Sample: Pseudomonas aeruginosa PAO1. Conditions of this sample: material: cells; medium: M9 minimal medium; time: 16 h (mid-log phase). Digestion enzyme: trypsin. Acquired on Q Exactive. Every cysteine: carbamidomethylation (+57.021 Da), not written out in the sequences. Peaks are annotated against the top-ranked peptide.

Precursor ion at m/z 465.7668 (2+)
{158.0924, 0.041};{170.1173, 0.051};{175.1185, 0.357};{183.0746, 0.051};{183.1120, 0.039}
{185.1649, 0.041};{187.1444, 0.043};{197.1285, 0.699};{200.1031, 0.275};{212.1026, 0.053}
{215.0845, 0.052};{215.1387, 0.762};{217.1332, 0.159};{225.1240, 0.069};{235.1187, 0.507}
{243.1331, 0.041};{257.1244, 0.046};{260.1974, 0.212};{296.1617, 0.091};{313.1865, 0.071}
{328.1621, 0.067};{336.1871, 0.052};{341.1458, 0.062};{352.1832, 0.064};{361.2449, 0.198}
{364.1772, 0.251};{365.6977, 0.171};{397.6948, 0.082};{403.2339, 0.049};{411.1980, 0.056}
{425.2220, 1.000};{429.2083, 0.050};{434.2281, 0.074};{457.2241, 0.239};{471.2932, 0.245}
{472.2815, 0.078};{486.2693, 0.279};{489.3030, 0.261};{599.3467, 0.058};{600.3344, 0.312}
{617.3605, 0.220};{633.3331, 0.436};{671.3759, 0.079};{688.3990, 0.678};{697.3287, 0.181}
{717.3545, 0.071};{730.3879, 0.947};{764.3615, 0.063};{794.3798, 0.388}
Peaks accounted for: y2 260.1974 | y3 361.2449 | y4 489.3030 | y5 617.3605 | y6 688.3990 | b2 243.1331 | y4-H2O 471.2932 | y4-NH3 472.2815 | y5-H2O 599.3467 | y5-NH3 600.3344 | y6-NH3 671.3759 | y6-NH3 2+ 336.1871 | b2-H2O 225.1240 | b3-H2O 296.1617 | a2 215.1387 | internal LAQ 313.1865 | internal AQQ 328.1621 | internal AQQT 429.2083
Assignment: ELAQQTLK
Assignment confidence: 0.99
Molecular formula: C40H71N11O14
Intensity explained: 34%
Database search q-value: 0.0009
Source protein: Probable ATP-dependent RNA helicase (PA3466, Q9HYE0)
Position in protein: 87-94